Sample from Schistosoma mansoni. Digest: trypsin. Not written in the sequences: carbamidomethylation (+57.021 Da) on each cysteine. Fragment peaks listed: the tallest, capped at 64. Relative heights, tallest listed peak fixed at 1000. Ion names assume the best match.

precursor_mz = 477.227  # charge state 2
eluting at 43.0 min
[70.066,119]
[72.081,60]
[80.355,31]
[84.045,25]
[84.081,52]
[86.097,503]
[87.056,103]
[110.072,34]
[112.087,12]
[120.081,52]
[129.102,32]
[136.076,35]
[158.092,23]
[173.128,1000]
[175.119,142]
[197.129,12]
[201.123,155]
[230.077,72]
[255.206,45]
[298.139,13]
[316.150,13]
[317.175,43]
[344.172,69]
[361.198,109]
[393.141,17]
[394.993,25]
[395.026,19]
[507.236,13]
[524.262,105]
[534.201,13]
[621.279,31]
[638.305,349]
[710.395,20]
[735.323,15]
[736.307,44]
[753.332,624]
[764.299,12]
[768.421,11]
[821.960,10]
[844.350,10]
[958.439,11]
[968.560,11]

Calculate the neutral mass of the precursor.
M = (m/z − 1.00728) × 2 = 952.439 Da.

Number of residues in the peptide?
7 residues in total.

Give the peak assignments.
175.12 y_1
361.20 y_2
524.26 y_3
638.31 y_4
753.33 y_5
201.12 b_2
316.15 b_3
158.09 y_1-NH3
344.17 y_2-NH3
507.24 y_3-NH3
621.28 y_4-NH3
735.32 y_5-H2O
736.31 y_5-NH3
298.14 b_3-H2O
173.13 a_2
230.08 int DN
393.14 int DNY
86.10 immonium L/I
87.06 immonium N
112.09 immonium R-NH3
136.08 immonium Y

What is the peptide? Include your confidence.
* SLDNYWR - 99%

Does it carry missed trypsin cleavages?
Count: 0.